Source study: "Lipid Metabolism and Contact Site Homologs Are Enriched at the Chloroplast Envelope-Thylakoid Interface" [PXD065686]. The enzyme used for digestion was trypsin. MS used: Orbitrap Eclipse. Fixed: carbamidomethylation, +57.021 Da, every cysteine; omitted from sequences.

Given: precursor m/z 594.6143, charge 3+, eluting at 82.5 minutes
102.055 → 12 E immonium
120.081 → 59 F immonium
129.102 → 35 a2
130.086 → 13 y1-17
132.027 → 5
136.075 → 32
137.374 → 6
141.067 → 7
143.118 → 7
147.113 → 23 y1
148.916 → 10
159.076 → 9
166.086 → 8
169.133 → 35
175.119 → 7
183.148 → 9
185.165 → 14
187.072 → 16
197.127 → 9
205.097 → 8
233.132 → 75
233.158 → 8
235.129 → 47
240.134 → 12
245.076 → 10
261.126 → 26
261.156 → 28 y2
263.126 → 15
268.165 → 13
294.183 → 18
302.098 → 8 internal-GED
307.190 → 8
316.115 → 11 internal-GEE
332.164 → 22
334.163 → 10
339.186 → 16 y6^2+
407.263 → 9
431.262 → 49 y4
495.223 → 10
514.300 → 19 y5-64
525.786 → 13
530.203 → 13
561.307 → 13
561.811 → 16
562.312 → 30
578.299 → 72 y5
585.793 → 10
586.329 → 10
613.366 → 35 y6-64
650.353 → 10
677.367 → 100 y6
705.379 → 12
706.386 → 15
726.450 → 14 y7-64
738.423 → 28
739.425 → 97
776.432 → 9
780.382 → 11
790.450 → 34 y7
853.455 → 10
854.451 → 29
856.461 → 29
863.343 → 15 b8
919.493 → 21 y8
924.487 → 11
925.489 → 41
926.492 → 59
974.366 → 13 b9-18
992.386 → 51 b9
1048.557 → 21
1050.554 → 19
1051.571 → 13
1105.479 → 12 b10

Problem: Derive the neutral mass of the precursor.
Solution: Neutral mass: 1780.821 Da; formula: (m/z − 1.00728) × 3.

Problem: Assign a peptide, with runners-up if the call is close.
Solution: VGEDEFGEEIVM(ox)GLNK (0.99)

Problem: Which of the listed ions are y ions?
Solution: y1, y2, y4, y5, y6, y7 and y8.

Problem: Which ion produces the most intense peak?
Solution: m/z 677.367 is y6: the last 6 residues (VMGLNK), charge 1+.

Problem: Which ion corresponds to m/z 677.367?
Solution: Assignment for m/z 677.367: y6, i.e. the last 6 residues (VMGLNK), charge 1+.